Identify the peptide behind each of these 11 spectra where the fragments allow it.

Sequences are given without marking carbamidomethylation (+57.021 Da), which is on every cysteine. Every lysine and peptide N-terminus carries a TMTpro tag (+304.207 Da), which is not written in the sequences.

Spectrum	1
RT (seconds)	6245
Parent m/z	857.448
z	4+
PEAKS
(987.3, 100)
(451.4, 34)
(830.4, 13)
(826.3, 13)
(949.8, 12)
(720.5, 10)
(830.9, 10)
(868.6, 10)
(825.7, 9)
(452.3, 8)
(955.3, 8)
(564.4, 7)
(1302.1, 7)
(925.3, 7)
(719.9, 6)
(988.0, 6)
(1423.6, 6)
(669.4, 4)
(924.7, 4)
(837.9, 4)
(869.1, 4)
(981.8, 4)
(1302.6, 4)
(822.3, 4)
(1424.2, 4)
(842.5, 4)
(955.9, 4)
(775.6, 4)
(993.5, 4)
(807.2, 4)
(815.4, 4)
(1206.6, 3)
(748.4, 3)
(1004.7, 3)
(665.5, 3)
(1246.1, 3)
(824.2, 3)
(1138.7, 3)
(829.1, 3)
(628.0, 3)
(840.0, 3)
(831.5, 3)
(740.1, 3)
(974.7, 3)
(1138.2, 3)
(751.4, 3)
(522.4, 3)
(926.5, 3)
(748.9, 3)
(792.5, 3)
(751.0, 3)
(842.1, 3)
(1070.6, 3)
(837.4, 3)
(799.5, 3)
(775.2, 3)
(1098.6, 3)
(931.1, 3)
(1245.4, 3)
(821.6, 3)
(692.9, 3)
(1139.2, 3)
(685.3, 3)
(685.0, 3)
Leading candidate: HVGPGVLSMANAGPNTN[+0.9840]GSQFFICTIK (low); alternatively HVGPGVLSMAN[+0.9840]AGPNTNGSQFFICTIK (very low); alternatively HVGPGVLSMANAGPN[+0.9840]TNGSQFFICTIK (very low)
Too few site-determining ions to place the modification firmly.
Peak annotations (first sequence): 451.4 -> y1; 825.7 -> y4; 452.3 -> y1 M+1; 564.4 -> y2; 748.4 -> b13 2+; 665.5 -> y3

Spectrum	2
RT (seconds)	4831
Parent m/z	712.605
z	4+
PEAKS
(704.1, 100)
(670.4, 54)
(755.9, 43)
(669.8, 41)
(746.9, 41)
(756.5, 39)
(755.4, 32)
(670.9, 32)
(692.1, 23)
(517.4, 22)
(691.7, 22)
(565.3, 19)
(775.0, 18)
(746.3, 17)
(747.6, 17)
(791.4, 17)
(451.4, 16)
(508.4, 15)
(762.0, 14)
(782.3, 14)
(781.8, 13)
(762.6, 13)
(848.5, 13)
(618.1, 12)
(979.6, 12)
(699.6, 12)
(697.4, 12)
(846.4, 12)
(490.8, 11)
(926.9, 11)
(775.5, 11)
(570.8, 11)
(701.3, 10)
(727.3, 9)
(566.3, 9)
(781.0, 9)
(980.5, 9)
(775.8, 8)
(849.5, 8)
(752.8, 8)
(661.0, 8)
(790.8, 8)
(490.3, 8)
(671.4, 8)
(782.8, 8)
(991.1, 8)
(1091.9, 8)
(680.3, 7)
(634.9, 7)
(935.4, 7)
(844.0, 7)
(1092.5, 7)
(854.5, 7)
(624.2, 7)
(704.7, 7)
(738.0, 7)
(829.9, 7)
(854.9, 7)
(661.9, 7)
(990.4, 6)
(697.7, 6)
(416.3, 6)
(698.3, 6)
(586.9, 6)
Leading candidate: VIPSFMCQAGDFTNHN[+0.9840]GTGGK (moderate); alternatively VIPSFMCQAGDFTN[+0.9840]HNGTGGK (very low)
Too few site-determining ions to place the modification firmly.
Protein's organism: Homo sapiens
Peak annotations (first sequence): 669.8 -> y10 2+; 755.4 -> y12 2+; 517.4 -> b2; 565.3 -> y3; 791.4 -> y13 2+; 451.4 -> y1; 508.4 -> y2; 848.5 -> b5; 979.6 -> b6; 701.3 -> b4; 566.3 -> y3 M+1; 980.5 -> b6 M+1; 849.5 -> b5 M+1; 854.9 -> y14 2+

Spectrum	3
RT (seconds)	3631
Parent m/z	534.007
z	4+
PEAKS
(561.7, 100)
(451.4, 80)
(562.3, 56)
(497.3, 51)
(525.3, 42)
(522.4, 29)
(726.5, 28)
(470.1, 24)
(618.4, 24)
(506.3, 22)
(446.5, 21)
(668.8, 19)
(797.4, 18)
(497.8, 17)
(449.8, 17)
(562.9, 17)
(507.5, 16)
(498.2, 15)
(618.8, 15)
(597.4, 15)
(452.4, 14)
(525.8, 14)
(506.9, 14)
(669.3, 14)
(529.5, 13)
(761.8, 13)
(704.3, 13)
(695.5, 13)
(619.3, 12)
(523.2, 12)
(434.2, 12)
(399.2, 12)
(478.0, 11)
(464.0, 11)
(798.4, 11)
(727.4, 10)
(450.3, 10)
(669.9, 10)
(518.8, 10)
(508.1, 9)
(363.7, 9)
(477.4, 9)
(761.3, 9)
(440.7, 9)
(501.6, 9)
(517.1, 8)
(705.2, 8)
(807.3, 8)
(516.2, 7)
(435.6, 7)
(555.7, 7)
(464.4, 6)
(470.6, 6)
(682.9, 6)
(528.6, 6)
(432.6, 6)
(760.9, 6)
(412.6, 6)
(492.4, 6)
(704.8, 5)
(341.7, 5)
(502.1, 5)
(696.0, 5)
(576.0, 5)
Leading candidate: EYEATLEECCAK, carrying a sodium ion in place of a proton (+21.982 Da) at an undetermined site (high)
Protein's organism: Bos taurus
Peak annotations: 561.7 -> y6 2+; 451.4 -> y1; 497.3 -> b6-H2O 2+ or y5 2+; 522.4 -> y2; 726.5 -> b3; 618.4 -> y7 2+; 506.3 -> b6 2+; 668.8 -> y8 2+; 797.4 -> b4; 597.4 -> b2; 452.4 -> y1 M+1; 704.3 -> y9 2+; 434.2 -> b1; 798.4 -> b4 M+1; 727.4 -> b3 M+1; 341.7 -> y3 2+

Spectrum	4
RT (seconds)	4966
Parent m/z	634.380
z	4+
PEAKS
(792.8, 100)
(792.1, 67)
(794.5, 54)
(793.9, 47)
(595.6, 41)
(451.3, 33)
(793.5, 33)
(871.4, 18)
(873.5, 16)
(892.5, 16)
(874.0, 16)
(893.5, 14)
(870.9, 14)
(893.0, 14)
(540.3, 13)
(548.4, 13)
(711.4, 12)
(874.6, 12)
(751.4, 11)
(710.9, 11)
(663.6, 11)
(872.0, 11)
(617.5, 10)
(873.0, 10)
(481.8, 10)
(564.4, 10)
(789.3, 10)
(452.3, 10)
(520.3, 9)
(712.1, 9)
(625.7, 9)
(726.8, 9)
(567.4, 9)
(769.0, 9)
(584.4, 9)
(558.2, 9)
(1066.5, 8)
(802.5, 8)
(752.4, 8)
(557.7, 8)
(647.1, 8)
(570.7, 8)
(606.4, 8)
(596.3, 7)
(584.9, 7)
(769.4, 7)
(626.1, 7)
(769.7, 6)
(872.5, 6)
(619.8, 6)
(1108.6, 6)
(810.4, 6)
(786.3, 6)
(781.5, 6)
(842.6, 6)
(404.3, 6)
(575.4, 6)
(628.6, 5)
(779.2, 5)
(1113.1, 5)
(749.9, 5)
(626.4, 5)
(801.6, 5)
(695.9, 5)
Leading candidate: no reliable match

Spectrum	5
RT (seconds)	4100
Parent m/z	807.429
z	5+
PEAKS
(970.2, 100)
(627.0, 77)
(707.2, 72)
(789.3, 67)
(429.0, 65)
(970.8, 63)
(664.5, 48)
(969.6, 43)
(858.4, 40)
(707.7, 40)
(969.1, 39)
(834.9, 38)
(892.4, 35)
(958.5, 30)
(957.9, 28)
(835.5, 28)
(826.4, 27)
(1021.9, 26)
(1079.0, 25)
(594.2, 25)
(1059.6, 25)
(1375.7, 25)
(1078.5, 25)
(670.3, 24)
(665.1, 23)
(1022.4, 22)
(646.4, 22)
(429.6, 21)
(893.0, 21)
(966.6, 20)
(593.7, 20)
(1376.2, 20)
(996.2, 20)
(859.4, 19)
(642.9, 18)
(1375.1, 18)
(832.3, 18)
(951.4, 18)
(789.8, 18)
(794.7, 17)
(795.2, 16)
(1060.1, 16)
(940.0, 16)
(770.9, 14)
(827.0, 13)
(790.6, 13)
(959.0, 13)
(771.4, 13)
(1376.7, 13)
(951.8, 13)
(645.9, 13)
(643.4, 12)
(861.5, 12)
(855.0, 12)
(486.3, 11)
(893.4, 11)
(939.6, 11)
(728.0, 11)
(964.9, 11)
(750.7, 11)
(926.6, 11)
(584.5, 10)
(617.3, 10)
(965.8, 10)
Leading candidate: KKN[+0.9840]GNYCVLQMDQSYKPDENEVR (high)
Calculated mass: 4032.1191 Da; Cleavages seen: 10 of 22; Protein's organism: Homo sapiens
Peak annotations: 789.3 -> b12 3+; 858.4 -> y7; 834.9 -> y11 2+; 892.4 -> y12 2+; 957.9 -> y13 2+; 1021.9 -> y14 2+; 1079.0 -> y15 2+; 646.4 -> y5; 996.2 -> b9 2+; 859.4 -> y7 M+1; 642.9 -> b3 2+; 1375.1 -> y20 2+; 1060.1 -> b10 2+; 770.9 -> y10 2+; 645.9 -> y8 2+; 939.6 -> b8 2+

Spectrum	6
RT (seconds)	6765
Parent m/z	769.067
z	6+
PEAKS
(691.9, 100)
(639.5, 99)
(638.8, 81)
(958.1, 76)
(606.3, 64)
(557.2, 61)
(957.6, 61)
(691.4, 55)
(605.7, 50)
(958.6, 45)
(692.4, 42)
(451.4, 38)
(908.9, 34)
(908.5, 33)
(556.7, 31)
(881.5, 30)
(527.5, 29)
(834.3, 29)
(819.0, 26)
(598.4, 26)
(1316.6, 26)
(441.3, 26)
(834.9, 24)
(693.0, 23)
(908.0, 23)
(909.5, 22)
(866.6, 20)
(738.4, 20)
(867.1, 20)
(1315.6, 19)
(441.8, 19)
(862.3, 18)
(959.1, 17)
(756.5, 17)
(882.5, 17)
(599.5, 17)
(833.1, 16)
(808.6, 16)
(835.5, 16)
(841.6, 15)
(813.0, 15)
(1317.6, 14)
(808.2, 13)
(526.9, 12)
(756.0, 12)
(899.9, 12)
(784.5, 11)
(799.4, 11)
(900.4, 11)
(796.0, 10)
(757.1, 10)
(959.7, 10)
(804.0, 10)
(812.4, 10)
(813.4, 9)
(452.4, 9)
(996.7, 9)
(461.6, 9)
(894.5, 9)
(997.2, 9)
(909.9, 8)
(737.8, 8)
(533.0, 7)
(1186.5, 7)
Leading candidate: KIGYN[+0.9840]PDTVAFVPISGWNGDNMLEPSANMPWFK (low); alternatively KIGYNPDTVAFVPISGWN[+0.9840]GDNMLEPSANMPWFK (very low)
Too few site-determining ions to place the modification firmly.
Peak annotations (first sequence): 958.1 -> b12 2+; 691.4 -> y9 2+; 451.4 -> y1; 908.9 -> b11 2+; 881.5 -> y4; 598.4 -> y2; 441.3 -> y4 2+; 834.9 -> b10 2+; 882.5 -> y4 M+1; 756.0 -> y10 2+; 784.5 -> y3; 799.4 -> b9 2+; 452.4 -> y1 M+1; 737.8 -> b1

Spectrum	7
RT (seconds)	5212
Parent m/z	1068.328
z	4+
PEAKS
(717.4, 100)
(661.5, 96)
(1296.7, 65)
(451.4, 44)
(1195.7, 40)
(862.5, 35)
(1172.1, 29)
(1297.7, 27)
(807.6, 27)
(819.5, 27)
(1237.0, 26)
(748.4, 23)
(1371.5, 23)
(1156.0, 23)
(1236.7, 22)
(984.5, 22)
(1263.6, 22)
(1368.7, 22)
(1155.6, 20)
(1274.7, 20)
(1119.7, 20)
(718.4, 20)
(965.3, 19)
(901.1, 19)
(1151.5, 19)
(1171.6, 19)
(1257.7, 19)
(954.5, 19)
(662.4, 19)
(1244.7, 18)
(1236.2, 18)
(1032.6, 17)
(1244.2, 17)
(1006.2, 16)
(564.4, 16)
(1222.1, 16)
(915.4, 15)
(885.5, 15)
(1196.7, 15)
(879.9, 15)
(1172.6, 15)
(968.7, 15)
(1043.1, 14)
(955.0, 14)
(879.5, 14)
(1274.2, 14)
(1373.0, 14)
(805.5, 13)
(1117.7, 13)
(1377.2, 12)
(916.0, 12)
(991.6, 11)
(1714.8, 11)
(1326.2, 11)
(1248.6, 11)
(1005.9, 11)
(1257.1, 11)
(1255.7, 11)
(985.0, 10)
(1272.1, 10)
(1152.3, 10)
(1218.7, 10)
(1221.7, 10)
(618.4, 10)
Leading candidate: QTIGN[+0.9840]SCGTIGLIHAVANNQDKLGFEDGSVLK (low); alternatively Q[+0.9840]TIGNSCGTIGLIHAVANNQDKLGFEDGSVLK (very low)
Too few site-determining ions to place the modification firmly.
Peak annotations (first sequence): 451.4 -> y1; 1172.1 -> y16 2+; 807.6 -> y5; 819.5 -> b5; 1236.7 -> b30 3+; 1368.7 -> y10; 1155.6 -> b27 3+; 901.1 -> y11 2+; 1151.5 -> y27 3+; 1257.7 -> y18 2+; 1006.2 -> b23 3+; 564.4 -> y2; 1222.1 -> y17 2+; 879.5 -> b14 2+; 1274.2 -> b31 3+ or y31-H2O 3+; 1326.2 -> y19 2+; 1255.7 -> y9

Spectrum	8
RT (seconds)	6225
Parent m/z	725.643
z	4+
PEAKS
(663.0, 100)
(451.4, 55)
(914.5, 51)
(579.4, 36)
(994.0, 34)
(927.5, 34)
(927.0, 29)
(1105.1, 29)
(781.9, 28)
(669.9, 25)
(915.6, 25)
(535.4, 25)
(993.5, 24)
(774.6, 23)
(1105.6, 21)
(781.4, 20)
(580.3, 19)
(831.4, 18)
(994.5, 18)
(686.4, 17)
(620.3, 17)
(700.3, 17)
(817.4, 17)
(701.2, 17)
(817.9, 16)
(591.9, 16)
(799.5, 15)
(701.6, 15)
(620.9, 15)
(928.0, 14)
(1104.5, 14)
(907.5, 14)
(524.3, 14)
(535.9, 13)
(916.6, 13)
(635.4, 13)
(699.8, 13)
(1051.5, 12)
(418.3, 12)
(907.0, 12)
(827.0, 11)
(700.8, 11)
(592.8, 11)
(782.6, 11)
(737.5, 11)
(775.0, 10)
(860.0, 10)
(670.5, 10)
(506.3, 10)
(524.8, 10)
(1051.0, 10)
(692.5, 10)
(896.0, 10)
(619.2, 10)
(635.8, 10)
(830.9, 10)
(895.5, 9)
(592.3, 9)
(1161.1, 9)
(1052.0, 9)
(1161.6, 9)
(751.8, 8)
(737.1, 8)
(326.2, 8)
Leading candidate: LGPGGLDPVEVYESLPEELQK, carrying a sodium ion in place of a proton (+21.982 Da) at an undetermined site (high)
Protein's organism: Homo sapiens
Peak annotations: 451.4 -> y1; 914.5 -> b7; 579.4 -> y2; 994.0 -> y14 2+; 927.5 -> b15 2+; 669.9 -> b11 2+; 915.6 -> b7 M+1; 781.4 -> y10 2+ or b6-H2O; 686.4 -> b5; 620.3 -> b10 2+; 799.5 -> b6; 1104.5 -> b18 2+; 418.3 -> b1; 827.0 -> b13 2+; 1051.0 -> y15 2+; 692.5 -> y3; 830.9 -> y11 2+; 895.5 -> y12 2+; 1161.1 -> b19 2+

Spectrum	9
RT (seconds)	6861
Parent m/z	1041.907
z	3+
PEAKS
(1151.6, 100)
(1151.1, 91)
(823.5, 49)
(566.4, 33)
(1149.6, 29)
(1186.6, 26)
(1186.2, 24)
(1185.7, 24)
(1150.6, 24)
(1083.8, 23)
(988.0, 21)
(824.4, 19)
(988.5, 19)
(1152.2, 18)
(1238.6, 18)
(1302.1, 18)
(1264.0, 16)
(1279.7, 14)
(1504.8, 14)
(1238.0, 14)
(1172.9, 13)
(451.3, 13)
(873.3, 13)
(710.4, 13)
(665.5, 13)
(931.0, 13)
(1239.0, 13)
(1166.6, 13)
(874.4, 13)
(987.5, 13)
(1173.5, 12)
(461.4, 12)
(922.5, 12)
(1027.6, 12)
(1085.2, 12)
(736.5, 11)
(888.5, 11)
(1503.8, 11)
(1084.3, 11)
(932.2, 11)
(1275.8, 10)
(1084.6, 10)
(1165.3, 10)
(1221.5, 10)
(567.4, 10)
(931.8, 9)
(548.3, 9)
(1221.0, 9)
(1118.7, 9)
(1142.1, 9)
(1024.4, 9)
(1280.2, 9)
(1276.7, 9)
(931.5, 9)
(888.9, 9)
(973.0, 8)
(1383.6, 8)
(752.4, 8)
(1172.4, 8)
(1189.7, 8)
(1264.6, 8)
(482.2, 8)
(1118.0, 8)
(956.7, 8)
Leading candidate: GVPQIEVTFDIDAN[+0.9840]GILNVSAVDK (moderate); alternatively GVPQIEVTFDIDANGILN[+0.9840]VSAVDK (very low)
Too few site-determining ions to place the modification firmly.
Protein's organism: Homo sapiens
Peak annotations (first sequence): 1151.6 -> b19 2+; 823.5 -> y5; 566.4 -> y2; 1149.6 -> y8; 1185.7 -> b20-H2O 2+; 1150.6 -> y8 M+1; 988.0 -> b16 2+; 824.4 -> y5 M+1; 1279.7 -> b22 2+; 451.3 -> y1; 665.5 -> y3; 461.4 -> b2; 922.5 -> y6 or b15-H2O 2+; 1027.6 -> b7; 736.5 -> y4; 1503.8 -> b11; 1275.8 -> b9; 567.4 -> y2 M+1; 548.3 -> y2-H2O; 1142.1 -> b19-H2O 2+; 1276.7 -> b9 M+1; 931.5 -> b15 2+; 752.4 -> b11 2+

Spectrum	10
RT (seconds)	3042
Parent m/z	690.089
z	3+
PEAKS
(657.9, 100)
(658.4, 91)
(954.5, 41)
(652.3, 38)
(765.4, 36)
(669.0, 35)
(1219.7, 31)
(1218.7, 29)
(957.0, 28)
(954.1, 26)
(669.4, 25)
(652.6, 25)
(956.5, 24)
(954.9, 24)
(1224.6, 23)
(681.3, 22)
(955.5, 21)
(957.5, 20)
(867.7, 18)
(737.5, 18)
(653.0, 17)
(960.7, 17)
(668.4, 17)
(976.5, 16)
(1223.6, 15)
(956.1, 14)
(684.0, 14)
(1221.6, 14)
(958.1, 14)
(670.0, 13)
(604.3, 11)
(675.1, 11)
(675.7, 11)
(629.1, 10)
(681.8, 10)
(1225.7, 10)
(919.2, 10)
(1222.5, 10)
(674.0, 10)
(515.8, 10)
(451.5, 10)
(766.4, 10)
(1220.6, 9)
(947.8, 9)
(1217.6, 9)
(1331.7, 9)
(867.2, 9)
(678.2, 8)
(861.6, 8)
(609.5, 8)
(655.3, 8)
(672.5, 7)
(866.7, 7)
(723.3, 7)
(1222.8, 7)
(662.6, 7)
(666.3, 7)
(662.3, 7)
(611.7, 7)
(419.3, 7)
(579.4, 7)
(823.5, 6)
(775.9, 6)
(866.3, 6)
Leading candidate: KPPVASN[+0.9840]GVTGK (low)
Peak annotations: 652.3 -> b7 2+; 765.4 -> y5; 681.3 -> b8 2+; 737.5 -> b1; 515.8 -> b4 2+; 451.5 -> y1; 766.4 -> y5 M+1; 1331.7 -> y11; 609.5 -> y3; 666.3 -> y11 2+

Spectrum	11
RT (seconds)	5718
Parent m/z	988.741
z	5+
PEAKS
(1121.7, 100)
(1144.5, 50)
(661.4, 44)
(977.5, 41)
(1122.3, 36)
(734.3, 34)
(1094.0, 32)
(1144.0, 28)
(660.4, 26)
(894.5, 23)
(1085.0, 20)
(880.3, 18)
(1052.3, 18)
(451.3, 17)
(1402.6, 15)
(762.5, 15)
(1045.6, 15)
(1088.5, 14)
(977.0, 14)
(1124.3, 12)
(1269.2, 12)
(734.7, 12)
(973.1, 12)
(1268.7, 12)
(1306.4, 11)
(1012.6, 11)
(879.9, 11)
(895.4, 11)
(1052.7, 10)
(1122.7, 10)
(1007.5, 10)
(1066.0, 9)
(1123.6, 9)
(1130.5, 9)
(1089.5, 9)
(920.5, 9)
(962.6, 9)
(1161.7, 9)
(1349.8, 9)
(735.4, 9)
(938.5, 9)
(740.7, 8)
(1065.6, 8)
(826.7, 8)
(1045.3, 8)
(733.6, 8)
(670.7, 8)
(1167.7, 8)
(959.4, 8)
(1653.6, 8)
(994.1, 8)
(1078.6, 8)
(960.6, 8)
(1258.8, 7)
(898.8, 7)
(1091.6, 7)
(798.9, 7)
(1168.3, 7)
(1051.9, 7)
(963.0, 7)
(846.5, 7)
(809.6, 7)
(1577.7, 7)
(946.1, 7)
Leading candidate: VKGDADVSVPKLEGDLTGPSVGVEVPDVELECPDAK picked at isotope +2 (moderate)
Peak annotations: 1121.7 -> b25 3+ or y26 3+; 1122.3 -> y18 2+; 734.3 -> y4; 894.5 -> y5; 451.3 -> y1; 1045.6 -> b23 3+; 1088.5 -> b24 3+; 1269.2 -> b16 2+; 1012.6 -> b22 3+; 895.4 -> y5 M+1; 740.7 -> b9 2+ or y10 2+

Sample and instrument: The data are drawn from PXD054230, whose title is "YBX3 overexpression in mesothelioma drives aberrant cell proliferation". Organism: Homo sapiens. The study examines changes in RNA-binding proteins in malignant pleural mesothelioma using orthogonal organic phase separation (OOPS). Interfaces (RNA-bound proteins) and inputs (total proteome) of three patient-derived mesothelioma cell lines and healthy primary control cells grown under standard conditions were TMT-multiplexed and analysed, with each deposited result covering all cell lines. Recorded for this sample: material: cultured cells; mixed conditions: mesothelioma patient-derived cell lines 7T, 8T, 13T and healthy primary control cells. Proteins were digested with trypsin. MS instrument: Orbitrap Fusion Lumos | fragmentation: CID. The fragment scans are low resolution (about ±0.5 m/z).